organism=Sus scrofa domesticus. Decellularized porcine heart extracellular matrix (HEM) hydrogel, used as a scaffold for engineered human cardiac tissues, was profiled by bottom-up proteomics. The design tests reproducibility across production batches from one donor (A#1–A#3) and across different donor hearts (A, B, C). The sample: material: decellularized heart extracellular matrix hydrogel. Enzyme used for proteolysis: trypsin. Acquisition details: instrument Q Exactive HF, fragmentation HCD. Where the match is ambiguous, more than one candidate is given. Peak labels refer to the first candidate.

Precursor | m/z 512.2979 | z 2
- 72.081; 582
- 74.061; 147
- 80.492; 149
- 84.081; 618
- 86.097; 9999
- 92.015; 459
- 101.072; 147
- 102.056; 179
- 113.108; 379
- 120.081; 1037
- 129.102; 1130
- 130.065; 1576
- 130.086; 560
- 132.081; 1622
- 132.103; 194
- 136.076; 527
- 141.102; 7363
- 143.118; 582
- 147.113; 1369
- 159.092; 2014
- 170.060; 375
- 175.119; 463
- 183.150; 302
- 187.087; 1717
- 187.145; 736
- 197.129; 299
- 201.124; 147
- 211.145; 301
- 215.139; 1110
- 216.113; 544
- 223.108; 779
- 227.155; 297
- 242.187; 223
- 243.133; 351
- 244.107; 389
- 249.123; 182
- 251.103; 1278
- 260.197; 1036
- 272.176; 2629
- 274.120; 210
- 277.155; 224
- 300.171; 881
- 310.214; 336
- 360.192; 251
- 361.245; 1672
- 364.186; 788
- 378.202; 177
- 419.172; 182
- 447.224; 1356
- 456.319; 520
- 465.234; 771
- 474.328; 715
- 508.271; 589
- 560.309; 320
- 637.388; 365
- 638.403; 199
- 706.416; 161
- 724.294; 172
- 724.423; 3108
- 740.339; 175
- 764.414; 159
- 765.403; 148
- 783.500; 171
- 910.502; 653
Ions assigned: y1 (147.113); y2 (260.197); y3 (361.245); y4 (474.328); y5 (637.388); y6 (724.423); y7 (910.502); b2 (300.171); y1-H2O (129.102); y1-NH3 (130.086); y2-H2O (242.187); y4-H2O (456.319); y6-H2O (706.416); a2 (272.176); int. LT-CO (187.145); int. LT-H2O (197.129); int. LT (215.139); int. SY-CO (223.108); int. SY (251.103); int. WS (274.120); int. YL (277.155); int. YLT-H2O (360.192); int. SYL (364.186); int. YLT (378.202); int. SYLT (465.234); immonium T (74.061); immonium K-NH3 (84.081); immonium L/I (86.097); immonium Y (136.076); immonium W (159.092)
First choice: LWSYLTLK
Confidence: near certain
Calculated mass: 1022.5801 Da | Cleavages seen: 7 of 7 | Precursor neutral mass: 1022.581 Da